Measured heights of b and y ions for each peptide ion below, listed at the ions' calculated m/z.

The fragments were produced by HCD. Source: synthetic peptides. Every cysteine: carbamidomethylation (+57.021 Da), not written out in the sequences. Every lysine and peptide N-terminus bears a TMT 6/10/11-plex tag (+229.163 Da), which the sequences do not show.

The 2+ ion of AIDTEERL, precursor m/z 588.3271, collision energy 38
529.318 [100.0] [b3] | 417.246 [57.0] [y3] | 647.336 [56.0] [y5] | 759.409 [55.0] [b5]
301.207 [37.0] [b1] | 288.203 [29.0] [y2] | 630.366 [27.0] [b4] | 414.291 [22.0] [b2]
522.780 [21.0] [b7++] | 888.451 [20.0] [b6] | 762.363 [14.0] [y6] | 875.447 [10.0] [y7]
132.102 [6.0] [y1] | 546.288 [3.0] [y4]

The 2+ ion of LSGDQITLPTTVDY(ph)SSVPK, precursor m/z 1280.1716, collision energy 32
473.328 [100.0] [y2] | 1057.609 [41.0] [b8] | 602.335 [21.0] [b4] | 944.525 [20.0] [b7]
843.477 [16.0] [b6] | 1502.734 [14.0] [y11] | 730.393 [10.0] [b5] | 989.491 [7.0] [y6]
343.254 [6.0] [b1] | 572.397 [6.0] [y3] | 376.276 [5.0] [y1] | 430.286 [5.0] [b2]
1104.518 [4.0] [y7] | 659.429 [3.0] [y4] | 746.461 [3.0] [y5] | 1255.710 [3.0] [b10]
487.308 [2.0] [b3] | 1304.634 [2.0] [y9] | 1570.853 [2.0] [b13] | 1716.866 [2.0] [y13]
1203.586 [1.0] [y8] | 1356.757 [1.0] [b11] | 1455.826 [1.0] [b12]

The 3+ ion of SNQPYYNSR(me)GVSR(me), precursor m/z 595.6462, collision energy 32
559.304 [100.0] [b3] | 432.257 [42.0] [y4] | 189.135 [39.0] [y1] | 613.817 [34.0] [y10++]
798.902 [25.0] [b12++] | 819.420 [23.0] [b5] | 431.245 [17.0] [b2] | 734.868 [15.0] [y12++]
677.847 [14.0] [y11++] | 317.202 [12.0] [b1] | 755.386 [10.0] [b11++] | 677.341 [9.0] [b9++]
565.291 [7.0] [y9++] | 276.167 [6.0] [y2] | 982.483 [6.0] [b6] | 345.206 [5.0] [y6++]
375.235 [4.0] [y3] | 402.228 [4.0] [y7++] | 483.759 [4.0] [y8++] | 301.690 [3.0] [y5++]
1096.526 [3.0] [b7] | 1183.558 [3.0] [b8]

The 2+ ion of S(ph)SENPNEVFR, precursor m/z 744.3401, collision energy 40
175.119 [100.0] [y1] | 761.394 [52.0] [y6] | 421.256 [41.0] [y3] | 727.286 [39.0] [b4]
875.437 [33.0] [y7] | 322.187 [21.0] [y2] | 1091.512 [18.0] [y9] | 397.169 [16.0] [b1]
550.298 [12.0] [y4] | 613.243 [9.0] [b3] | 1004.480 [8.0] [y8] | 664.341 [7.0] [y5]
938.382 [3.0] [b6] | 1067.424 [3.0] [b7] | 484.201 [2.0] [b2]

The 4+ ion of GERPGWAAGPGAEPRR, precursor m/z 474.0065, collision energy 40
175.119 [100.0] [y1] | 214.640 [98.0] [y3++] | 556.296 [70.0] [b9++] | 633.333 [45.0] [b11++]
492.267 [28.0] [b7++] | 391.717 [23.0] [y7++] | 420.228 [23.0] [y8++] | 428.273 [20.0] [y3]
455.746 [17.0] [y9++] | 557.315 [16.0] [y4] | 491.265 [15.0] [y10++] | 456.748 [12.0] [b6++]
668.852 [12.0] [b12++] | 733.373 [11.0] [b13++] | 416.234 [10.0] [b2] | 527.785 [10.0] [b8++]
612.815 [10.0] [y12++] | 584.305 [6.0] [y11++] | 839.448 [6.0] [y8] | 910.485 [6.0] [y9]
1111.585 [6.0] [b9] | 286.671 [5.0] [b3++] | 287.192 [4.0] [b1] | 314.680 [4.0] [y5++]
331.220 [4.0] [y2] | 493.264 [4.0] [y14+++] | 572.335 [4.0] [b3] | 604.822 [4.0] [b10++]
229.130 [3.0] [y6+++]

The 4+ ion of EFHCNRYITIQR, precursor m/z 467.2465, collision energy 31
612.319 [100.0] [y9++] | 506.281 [40.0] [b2] | 517.309 [32.0] [y4] | 359.213 [28.0] [b1]
532.304 [24.0] [y8++] | 358.510 [16.0] [b6+++] | 175.119 [15.0] [y1] | 416.262 [14.0] [y3]
454.235 [14.0] [y10+++] | 303.178 [12.0] [y2] | 322.174 [11.0] [b3++] | 412.864 [11.0] [b7+++]
503.258 [10.0] [y11+++] | 537.261 [10.0] [b6++] | 618.793 [10.0] [b7++] | 725.859 [10.0] [b9++]
680.849 [9.0] [y10++] | 643.340 [7.0] [b3] | 450.559 [6.0] [b8+++] | 675.335 [6.0] [b8++]
484.241 [5.0] [b9+++] | 630.393 [5.0] [y5] | 793.457 [5.0] [y6] | 402.189 [3.0] [b4++]
754.383 [3.0] [y11++] | 459.210 [2.0] [b5++] | 475.283 [2.0] [y7++] | 782.401 [2.0] [b10++]

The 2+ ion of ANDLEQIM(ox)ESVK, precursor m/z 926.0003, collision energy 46
530.277 [100.0] [b3] | 772.404 [33.0] [b5] | 376.276 [28.0] [y1] | 643.361 [21.0] [b4]
301.207 [20.0] [b1] | 900.462 [18.0] [b6] | 415.250 [15.0] [b2] | 475.344 [10.0] [y2]
562.376 [10.0] [y3] | 691.419 [4.0] [y4] | 1013.547 [3.0] [b7]

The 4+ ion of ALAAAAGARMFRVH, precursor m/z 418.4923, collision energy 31
485.328 [100.0] [b3] | 522.780 [94.0] [y9++] | 558.298 [86.0] [y10++] | 414.291 [74.0] [b2]
487.261 [55.0] [y8++] | 556.366 [52.0] [b4] | 593.817 [41.0] [y11++] | 156.077 [33.0] [y1]
301.207 [33.0] [b1] | 627.403 [13.0] [b5] | 629.335 [6.0] [y12++] | 348.855 [5.0] [y9+++]
458.750 [4.0] [y7++] | 255.145 [3.0] [y2] | 689.355 [3.0] [y5] | 472.941 [2.0] [b12+++]
372.535 [1.0] [y10+++] | 411.246 [1.0] [y3]

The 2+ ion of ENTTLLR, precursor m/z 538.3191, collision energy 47
175.119 [100.0] [y1] | 675.351 [27.0] [b4] | 574.303 [24.0] [b3] | 359.213 [21.0] [b1]
473.256 [19.0] [b2] | 288.203 [9.0] [y2] | 717.425 [7.0] [y6] | 788.435 [6.0] [b5]
401.287 [5.0] [y3] | 502.335 [3.0] [y4] | 603.382 [2.0] [y5]